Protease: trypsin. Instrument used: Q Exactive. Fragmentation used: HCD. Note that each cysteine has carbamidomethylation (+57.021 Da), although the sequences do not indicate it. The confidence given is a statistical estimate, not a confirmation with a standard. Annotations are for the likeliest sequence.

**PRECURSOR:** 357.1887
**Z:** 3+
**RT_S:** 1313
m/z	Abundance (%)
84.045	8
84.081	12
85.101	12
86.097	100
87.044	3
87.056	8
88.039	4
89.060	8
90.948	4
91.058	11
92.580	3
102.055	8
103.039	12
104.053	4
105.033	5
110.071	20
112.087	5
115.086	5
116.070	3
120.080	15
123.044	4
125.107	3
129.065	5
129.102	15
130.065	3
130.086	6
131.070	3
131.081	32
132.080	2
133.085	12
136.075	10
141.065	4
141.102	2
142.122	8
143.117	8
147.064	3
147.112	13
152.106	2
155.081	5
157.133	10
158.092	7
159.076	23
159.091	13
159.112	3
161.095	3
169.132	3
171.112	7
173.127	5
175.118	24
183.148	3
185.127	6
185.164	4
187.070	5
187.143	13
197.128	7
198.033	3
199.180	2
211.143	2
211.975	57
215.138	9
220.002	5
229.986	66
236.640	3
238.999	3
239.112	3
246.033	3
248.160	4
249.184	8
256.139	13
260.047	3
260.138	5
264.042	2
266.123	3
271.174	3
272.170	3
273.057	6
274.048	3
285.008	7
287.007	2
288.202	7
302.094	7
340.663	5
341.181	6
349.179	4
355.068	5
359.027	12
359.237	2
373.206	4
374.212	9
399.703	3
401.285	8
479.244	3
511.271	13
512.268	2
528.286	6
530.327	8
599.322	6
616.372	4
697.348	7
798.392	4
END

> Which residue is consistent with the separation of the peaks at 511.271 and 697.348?
Gap 186.077: tryptophan (W), residue mass 186.079.

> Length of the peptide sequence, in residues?
Its length is 9 residues.

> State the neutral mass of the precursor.
Evaluating 3 × (m/z − 1.00728) gives 1068.544 Da.

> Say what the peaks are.
84.045 = imm(Q-NH3), 86.097 = imm(L/I), 110.071 = imm(H), 112.087 = imm(R-NH3), 131.081 = a2, 141.065 = b2-H2O, 158.092 = y1-NH3, 159.076 = b2, 159.091 = imm(W), 175.118 = y1, 256.139 = y4^2+, 340.663 = y5-NH3^2+, 349.179 = y5^2+, 373.206 = b4, 374.212 = y3, 399.703 = y6^2+, 511.271 = y4, 697.348 = y5, 798.392 = y6

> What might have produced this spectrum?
{"SALTWHQAR": 0.99}